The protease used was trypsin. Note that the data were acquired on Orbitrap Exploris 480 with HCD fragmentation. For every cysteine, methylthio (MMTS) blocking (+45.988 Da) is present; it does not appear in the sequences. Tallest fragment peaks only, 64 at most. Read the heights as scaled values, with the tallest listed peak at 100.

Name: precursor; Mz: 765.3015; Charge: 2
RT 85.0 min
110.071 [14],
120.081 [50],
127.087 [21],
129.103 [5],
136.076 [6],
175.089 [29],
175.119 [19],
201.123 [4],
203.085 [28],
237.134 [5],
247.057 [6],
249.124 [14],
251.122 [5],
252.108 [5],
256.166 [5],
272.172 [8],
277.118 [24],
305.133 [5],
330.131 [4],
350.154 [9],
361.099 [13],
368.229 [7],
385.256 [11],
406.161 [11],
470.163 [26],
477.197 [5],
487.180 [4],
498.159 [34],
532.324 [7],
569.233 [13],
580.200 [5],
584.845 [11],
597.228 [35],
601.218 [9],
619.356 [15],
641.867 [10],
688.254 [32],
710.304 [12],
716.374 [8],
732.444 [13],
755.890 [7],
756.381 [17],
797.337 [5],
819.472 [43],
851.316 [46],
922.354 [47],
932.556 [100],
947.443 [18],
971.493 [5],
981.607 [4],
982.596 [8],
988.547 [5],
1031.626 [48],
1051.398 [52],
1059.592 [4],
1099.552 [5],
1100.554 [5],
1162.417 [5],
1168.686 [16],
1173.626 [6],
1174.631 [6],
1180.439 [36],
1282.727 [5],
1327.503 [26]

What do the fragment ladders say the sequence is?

At charge 2+, a precursor m/z of 765.3015 gives a neutral mass of 1528.588 Da.

Beginning at water plus a proton (19.018), read the y ions from the C-terminus:
y1 175.119: +156.101 = R
y3 487.180: +312.061 = a gap that fits C(+45.99) + Y (order open)
y4 601.218: +114.038 = N
y5 688.254: +87.036 = S
y6 851.316: +163.062 = Y
y7 922.354: +71.038 = A
y8 1051.398: +129.044 = E
y9 1180.439: +129.041 = E
y10 1327.503: +147.064 = F
The last y ion falls 202.09 short of MH+, which corresponds to a gap that fits A + M, or T + T (order open)

Starting from a proton (1.007), the b series reads from the N-terminus:
b2 203.085: +202.078 = a gap that fits A + M, or D + S, or T + T (order open)
b3 350.154: +147.069 = F

Result: [202.078 Da]FEEAYSN[312.061 Da]R, incomplete where a mass is shown.

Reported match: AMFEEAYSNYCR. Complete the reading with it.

- AM: calculated 202.078, observed 202.078
- YC[Methylthio]: calculated 312.060, observed 312.061
Whole peptide: calculated 1528.579 Da, measured 1528.588.

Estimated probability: 99%
Marked peaks:
* 175.119 = y_1
* 487.180 = y_3
* 601.218 = y_4
* 688.254 = y_5
* 851.316 = y_6
* 922.354 = y_7
* 1051.398 = y_8
* 1180.439 = y_9
* 1327.503 = y_10
* 203.085 = b_2
* 350.154 = b_3
* 175.089 = a_2
* 330.131 = int(EEA)
* 406.161 = int(FEE)
* 477.197 = int(FEEA)
* 120.081 = imm(F)
* 136.076 = imm(Y)